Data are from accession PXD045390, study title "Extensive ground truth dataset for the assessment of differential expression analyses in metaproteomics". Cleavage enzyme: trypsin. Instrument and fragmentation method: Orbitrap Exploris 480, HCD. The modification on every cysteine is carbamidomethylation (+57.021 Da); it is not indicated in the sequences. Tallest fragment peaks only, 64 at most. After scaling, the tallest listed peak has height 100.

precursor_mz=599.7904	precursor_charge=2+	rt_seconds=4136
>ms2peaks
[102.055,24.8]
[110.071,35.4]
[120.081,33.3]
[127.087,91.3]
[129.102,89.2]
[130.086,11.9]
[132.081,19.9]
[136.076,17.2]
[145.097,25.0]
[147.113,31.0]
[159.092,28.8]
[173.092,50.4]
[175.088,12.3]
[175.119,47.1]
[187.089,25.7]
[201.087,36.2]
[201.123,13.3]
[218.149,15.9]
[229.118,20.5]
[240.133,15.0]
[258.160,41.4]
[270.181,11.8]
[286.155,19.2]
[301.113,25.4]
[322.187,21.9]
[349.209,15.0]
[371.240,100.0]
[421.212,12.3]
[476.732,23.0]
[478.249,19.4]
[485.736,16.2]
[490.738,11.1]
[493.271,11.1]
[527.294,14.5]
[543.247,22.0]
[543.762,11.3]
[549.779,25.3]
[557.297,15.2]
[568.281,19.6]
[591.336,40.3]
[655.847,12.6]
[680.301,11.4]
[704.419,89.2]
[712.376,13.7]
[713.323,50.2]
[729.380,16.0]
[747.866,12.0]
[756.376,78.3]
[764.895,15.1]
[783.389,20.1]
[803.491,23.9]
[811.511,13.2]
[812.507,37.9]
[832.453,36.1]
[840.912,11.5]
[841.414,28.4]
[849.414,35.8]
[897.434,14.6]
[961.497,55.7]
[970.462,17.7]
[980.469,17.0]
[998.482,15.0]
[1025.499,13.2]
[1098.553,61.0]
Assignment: LDEKDFEFR
Posterior probability: 99%
Mods: none
Monoisotopic mass: 1197.5666 Da
Mass error: -0.3 ppm
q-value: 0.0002
Order not shown by the fragments: D5-E7
Ion assignments: 102.055 = imm(E); 120.081 = imm(F); 175.119 = y1; 201.123 = a2; 229.118 = b2; 322.187 = y2; 421.212 = y6^2; 476.732 = y7-H2O^2; 485.736 = y7^2; 543.247 = y8^2; 713.323 = y5; 841.414 = y6; 970.462 = y7